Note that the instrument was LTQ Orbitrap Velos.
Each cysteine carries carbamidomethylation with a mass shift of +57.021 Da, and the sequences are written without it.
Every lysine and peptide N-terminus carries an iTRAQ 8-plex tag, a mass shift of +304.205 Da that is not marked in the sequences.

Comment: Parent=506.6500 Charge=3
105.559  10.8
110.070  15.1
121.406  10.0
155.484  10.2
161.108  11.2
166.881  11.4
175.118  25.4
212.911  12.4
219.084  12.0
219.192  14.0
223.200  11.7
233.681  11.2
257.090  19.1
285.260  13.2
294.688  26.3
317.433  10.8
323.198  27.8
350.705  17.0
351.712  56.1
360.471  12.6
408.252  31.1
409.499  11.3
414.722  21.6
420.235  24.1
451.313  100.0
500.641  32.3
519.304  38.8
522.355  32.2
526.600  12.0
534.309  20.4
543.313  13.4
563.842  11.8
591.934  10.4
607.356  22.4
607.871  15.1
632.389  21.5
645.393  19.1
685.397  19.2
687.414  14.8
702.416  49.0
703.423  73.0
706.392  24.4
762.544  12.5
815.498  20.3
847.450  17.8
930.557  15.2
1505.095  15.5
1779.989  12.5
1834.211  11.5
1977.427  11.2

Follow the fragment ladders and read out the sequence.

A precursor at m/z 506.6500 with charge 3+ means a neutral mass of 1516.928 Da.

y ladder, starting at 19.018 for water plus a proton, read from the C-terminus:
y1 451.313: +432.295 = K(+304.21)
y3 645.393: +194.080 = a gap (could be G + H, in either order)
y4 702.416: +57.023 = G
y5 815.498: +113.082 = L/I
The last y ion falls 702.44 short of MH+, which corresponds to residues left unassigned

Start at 1.007 (a proton) and follow the b series from the N-terminus:
b1 420.235: +419.228 = D with the terminal +304.21
b2 519.304: +99.069 = V
b3 632.389: +113.085 = L/I
b4 703.423: +71.034 = A
b ion 930.557: +227.134 = a gap (could be A + R, or L/I + N, or Q + V, in either order)
Last b ion to whole peptide (MH+, less water): 569.37 = a gap (could be H + K(+304.21), in either order)

From b 930.557, y 645.393 and the neutral mass: 57.01 = G
From b 930.557, y 451.313 and the neutral mass: 137.07 = H

So the match is DVLALGGHK, and its mass works out to 1516.919 Da. The ladders do not distinguish L from I.

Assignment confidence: 90%
Fragment ions:
immonium H 110.070
y2^2+ 294.688
y3^2+ 323.198
y4^2+ 351.712
y5^2+ 408.252
b1 420.235
y1 451.313
precursor-18^3+ 500.641
b2 519.304
b8^2+ 534.309
b3 632.389
y3 645.393
y4 702.416
b4 703.423
y5 815.498
b7 930.557